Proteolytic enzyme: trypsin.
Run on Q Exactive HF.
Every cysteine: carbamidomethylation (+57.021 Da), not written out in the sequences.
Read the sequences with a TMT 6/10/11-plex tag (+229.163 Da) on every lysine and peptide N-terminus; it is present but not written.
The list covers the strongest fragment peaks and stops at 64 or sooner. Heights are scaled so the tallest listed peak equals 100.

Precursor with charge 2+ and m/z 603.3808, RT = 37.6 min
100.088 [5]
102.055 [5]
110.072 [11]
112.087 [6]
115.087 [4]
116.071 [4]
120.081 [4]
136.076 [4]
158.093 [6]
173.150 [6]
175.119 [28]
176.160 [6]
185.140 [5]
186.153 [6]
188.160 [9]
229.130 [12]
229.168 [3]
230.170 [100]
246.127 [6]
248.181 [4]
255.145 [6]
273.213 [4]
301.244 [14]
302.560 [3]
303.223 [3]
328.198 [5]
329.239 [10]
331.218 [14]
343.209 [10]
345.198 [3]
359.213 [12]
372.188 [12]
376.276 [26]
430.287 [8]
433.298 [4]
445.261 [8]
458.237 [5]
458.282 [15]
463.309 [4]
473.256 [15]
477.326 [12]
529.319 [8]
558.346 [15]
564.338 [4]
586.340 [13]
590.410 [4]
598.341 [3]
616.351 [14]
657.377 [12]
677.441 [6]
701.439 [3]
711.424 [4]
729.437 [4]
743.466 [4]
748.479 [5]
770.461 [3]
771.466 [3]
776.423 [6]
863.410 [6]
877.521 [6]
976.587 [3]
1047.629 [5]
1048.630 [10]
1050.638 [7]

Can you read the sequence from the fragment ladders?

Precursor (2+) at m/z 603.3808: neutral mass 1204.747 Da.

y series, reading in from the C-terminus, initial value water plus a proton (19.018):
y1 376.276: +357.258 = K(+229.16)
y2 477.326: +101.050 = T
y3 590.410: +113.084 = L/I
y4 677.441: +87.031 = S
y5 748.479: +71.038 = A
y6 877.521: +129.042 = E
Step from the last y ion to MH+: 328.23 = V with the terminal +229.16

b series, N-terminal end first, starting from the mass of a proton (1.007):
b1 329.239: +328.232 = V with the terminal +229.16
b2 458.282: +129.043 = E
b3 529.319: +71.037 = A
b4 616.351: +87.032 = S
b5 729.437: +113.086 = L/I
Difference between MH+ less water and the last b ion: 458.31 = maybe K(+229.16) + T; order not shown

VEASITK matches; calculated mass 1204.743 Da. Telling L from I takes more than these masses.

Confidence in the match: secure
Peak assignments: 230.170: intact tag, 376.276: y1, 458.282: b2, 616.351: b4, 301.244: a1, 477.326: y2, 329.239: b1, 529.319: b3, 430.287: a2, 877.521: y6, 677.441: y4, 102.055: imm. E, 748.479: y5, 711.424: b5-H2O, 729.437: b5, 590.410: y3, 598.341: b4-H2O, 701.439: a5